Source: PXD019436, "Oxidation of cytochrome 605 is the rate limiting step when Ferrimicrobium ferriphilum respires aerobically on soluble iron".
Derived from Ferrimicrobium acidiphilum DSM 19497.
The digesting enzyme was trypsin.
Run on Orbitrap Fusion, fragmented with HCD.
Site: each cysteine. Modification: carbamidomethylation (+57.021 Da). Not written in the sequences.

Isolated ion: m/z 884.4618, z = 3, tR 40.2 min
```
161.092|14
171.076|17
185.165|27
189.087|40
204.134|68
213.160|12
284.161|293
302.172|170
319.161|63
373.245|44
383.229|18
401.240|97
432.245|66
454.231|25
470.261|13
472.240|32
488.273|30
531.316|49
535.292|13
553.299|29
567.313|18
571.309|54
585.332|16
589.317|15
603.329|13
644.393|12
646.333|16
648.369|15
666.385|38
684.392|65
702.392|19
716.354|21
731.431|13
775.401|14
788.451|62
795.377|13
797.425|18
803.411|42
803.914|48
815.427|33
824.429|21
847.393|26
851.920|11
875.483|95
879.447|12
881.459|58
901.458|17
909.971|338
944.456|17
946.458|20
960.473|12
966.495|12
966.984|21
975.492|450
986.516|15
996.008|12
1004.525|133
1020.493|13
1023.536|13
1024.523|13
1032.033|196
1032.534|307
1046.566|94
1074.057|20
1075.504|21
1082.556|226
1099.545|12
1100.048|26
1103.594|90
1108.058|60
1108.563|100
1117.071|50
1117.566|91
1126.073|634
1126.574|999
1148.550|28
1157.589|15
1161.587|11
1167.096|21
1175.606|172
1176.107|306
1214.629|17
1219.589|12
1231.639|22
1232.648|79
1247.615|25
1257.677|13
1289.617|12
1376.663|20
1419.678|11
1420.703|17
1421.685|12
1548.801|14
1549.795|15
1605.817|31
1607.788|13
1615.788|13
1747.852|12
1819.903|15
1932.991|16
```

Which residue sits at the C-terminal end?
The residue is lysine (K).

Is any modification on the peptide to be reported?
No, nothing to report.

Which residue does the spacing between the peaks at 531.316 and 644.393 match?
Between the peaks lies a gap of 113.077, matching leucine or isoleucine (L/I), for which the residue mass is 113.084.

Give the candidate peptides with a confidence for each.
STLVSTIMGRPNYQVESGSIVIDGK, probability 99%

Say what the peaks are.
{"y21 2+ isotope": 1126.574, "y21 2+": 1126.073, "y18 2+": 975.492, "y17 2+": 909.971, "y19 2+ isotope": 1032.534, "y22 2+ isotope": 1176.107, "b3-H2O": 284.161, "y20 2+": 1082.556, "y19 2+": 1032.033, "y22 2+": 1175.606, "b3": 302.172, "y10": 1004.525, "b4": 401.240, "y9": 875.483, "b10": 1046.566, "y21-NH3 2+": 1117.566, "y11": 1103.594, "y2": 204.134, "y4": 432.245, "b7-H2O": 684.392, "y3": 319.161, "y8": 788.451, "y16 2+": 881.459, "b6-H2O": 571.309, "y21-H2O 2+": 1117.071, "y5": 531.316, "y15 2+ isotope": 803.914, "a4": 373.245, "y15 2+": 803.411, "b2": 189.087, "b8-H2O": 815.427, "y15": 1605.817, "b5": 488.273, "int. LV-CO": 185.165, "y18-NH3 2+": 966.984, "b15 2+": 824.429, "b4-H2O": 383.229, "b2-H2O": 171.076, "y17-NH3 2+": 901.458, "y12-NH3": 1214.629, "b6": 589.317, "y10-H2O": 986.516, "a2": 161.092, "y7": 731.431, "b5-H2O": 470.261, "int. LV": 213.160, "y6": 644.393}

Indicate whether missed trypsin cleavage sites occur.
None present.

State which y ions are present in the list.
y2, y3, y4, y5, y6, y7, y8, y9, y10, y11, y15, y16, y17, y18, y19, y20, y21 and y22.